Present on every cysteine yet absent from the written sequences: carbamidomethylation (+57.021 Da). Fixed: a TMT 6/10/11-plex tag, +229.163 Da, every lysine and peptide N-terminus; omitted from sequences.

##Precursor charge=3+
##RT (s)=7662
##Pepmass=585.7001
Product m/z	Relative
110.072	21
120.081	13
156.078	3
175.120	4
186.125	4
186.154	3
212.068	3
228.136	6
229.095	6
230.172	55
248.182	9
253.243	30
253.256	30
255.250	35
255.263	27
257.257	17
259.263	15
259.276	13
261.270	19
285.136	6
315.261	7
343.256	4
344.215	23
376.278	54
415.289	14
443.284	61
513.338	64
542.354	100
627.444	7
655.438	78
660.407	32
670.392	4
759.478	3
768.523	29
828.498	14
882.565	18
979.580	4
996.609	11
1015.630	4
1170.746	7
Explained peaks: immonium H at 110.072 | immonium F at 120.081 | internal LN at 228.136 | internal NN at 229.095 | tag ion at 230.172 | internal FH at 285.136 | b1 at 344.215 | y1 at 376.278 | a2 at 415.289 | b2 at 443.284 | y2 at 513.338 | b3 at 542.354 | a4 at 627.444 | b4 at 655.438 | y3 at 660.407 | y4 at 759.478 | b5 at 768.523 | b6 at 882.565 | b7-17 at 979.580 | b7 at 996.609
Putative IDs:
1. NVVILNNVFHK, 99%
Mods: only the fixed ones | Formula: C76[13C]8H137N19[15N]2O19 | Monoisotopic mass: 1754.0609 Da | Error: +10.0 ppm | Backbone bonds with an ion: 10 of 10 | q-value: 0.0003 | Order taken from the database: none

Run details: The origin of the sample is Mytilus galloprovincialis. Sample conditions: material: oocytes; multiplexed conditions: seawater control, DMSO 1.5 M, ethylene glycol 1.5 M, each cryoprotectant with flash freezing or monitored slow freezing; fraction: 8. The protease here was trypsin. Data were collected on LTQ Orbitrap Elite.